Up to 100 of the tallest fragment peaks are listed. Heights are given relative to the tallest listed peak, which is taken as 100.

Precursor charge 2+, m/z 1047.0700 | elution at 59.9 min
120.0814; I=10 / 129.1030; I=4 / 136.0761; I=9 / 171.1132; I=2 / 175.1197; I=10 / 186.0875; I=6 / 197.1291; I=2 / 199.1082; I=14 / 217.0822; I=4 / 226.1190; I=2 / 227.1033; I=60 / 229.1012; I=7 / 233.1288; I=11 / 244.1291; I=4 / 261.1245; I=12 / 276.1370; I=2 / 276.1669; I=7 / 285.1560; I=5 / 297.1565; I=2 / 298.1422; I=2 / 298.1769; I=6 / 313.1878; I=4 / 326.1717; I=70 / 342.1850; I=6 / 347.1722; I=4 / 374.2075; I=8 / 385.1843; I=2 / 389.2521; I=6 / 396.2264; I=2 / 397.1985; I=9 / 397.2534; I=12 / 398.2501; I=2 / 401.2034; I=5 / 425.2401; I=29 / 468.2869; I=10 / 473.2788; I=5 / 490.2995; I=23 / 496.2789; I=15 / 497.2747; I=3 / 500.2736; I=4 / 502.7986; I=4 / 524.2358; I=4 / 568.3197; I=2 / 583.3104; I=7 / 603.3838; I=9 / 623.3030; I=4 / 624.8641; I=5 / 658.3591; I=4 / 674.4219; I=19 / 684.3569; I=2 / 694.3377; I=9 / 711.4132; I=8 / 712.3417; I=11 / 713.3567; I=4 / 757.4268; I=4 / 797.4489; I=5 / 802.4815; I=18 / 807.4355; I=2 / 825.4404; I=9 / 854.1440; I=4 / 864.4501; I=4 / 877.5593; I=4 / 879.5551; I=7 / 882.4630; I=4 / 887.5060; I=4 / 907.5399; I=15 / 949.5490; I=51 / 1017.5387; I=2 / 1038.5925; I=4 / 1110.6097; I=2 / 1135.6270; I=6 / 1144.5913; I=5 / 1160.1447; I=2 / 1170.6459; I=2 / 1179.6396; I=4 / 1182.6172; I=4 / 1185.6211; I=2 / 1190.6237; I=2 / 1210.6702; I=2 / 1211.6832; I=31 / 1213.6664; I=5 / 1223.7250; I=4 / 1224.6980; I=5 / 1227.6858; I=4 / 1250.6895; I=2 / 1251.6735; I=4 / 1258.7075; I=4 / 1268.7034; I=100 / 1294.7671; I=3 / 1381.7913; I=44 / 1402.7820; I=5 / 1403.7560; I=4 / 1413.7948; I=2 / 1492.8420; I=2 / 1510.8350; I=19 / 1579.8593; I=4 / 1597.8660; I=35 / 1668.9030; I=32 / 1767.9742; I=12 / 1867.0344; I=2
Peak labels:
- 175.1197: y1+ +R
- 276.1669: y2+ +T
- 389.2521: y3+ +L
- 490.2995: y4+ +T
- 603.3838: y5+ +I
- 674.4219: y6+ +A
- 802.4815: y7+ +Q
- 949.5490: y8+ +F
- 1211.6832: y10+ +YV
- 1268.7034: y11+ +G
- 1381.7913: y12+ +L
- 1510.8350: y13+ +E
- 1597.8660: y14+ +S
- 1668.9030: y15+ +A
- 1767.9742: y16+ +V
- 1867.0344: y17+ +V
- 227.1033: b2+ +PE
- 326.1717: b3+ +V
- 425.2401: b4+ +V
- 496.2789: b5+ +A
- 583.3104: b6+ +S
- 825.4404: b8+ +EL
- 882.4630: b9+ +G
- 1144.5913: b11+ +YV
- 1250.6895: y11-H2O+
- 1251.6735: y11-NH3+
- 1579.8593: y14-H2O+
- 694.3377: b7-H2O+
- 807.4355: b8-H2O+
- 864.4501: b9-H2O+
- 199.1082: a2+
- 298.1769: a3+
- 468.2869: a5+
- 797.4489: a8+
- 171.1132: internal VA
- 217.0822: internal SE
- 276.1370: internal FQ
- 313.1878: internal QAI
- 347.1722: internal FQA
- 401.2034: internal ASEL
- 120.0814: immonium F
- 136.0761: immonium Y
Potential peptides:
  PEVVASELGYVFQAITLTR 0.99
Modifications: none; Chemical formula: C96H153N23O29; Monoisotopic mass: 2092.1205 Da; Share of listed intensity explained: 73%; Bond coverage: 16 of 18; Organism: Homo sapiens; Neutral mass: 2092.125 Da; Order not fixed by the main ion series: P1-E2, Y10-V11

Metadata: Sample species: Homo sapiens. The data were collected using HCD fragmentation.